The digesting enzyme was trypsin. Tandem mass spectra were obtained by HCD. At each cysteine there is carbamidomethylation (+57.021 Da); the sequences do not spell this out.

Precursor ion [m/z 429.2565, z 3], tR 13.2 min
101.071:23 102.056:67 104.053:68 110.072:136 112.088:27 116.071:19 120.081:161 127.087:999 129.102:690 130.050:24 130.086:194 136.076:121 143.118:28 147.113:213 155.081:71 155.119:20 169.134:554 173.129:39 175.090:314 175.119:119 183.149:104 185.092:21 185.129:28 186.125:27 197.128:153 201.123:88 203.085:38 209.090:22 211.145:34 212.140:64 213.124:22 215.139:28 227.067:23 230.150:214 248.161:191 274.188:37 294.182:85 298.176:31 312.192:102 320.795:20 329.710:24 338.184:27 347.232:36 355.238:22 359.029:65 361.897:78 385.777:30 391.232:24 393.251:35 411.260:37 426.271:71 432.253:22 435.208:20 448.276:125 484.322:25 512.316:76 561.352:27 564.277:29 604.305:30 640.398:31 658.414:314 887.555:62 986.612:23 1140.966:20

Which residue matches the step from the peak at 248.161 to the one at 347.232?
Here the gap is 99.071, a match for valine (V) with its residue mass of 99.068.

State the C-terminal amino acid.
Lysine [K].

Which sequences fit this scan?
AMPVTKPITVTK
Probability: 99%

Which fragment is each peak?
147.113 (y1), 248.161 (y2), 347.232 (y3), 448.276 (y4), 658.414 (y6), 329.710 (y6 2+), 887.555 (y8), 361.897 (y10 3+), 203.085 (b2), 129.102 (y1-H2O), 130.086 (y1-NH3), 230.150 (y2-H2O), 116.071 (y2-NH3 2+), 640.398 (y6-H2O), 175.090 (a2), 294.182 (internal PIT-H2O), 298.176 (internal PVT), 312.192 (internal PIT), 411.260 (internal PITV), 426.271 (internal PVTK), 104.053 (immonium M)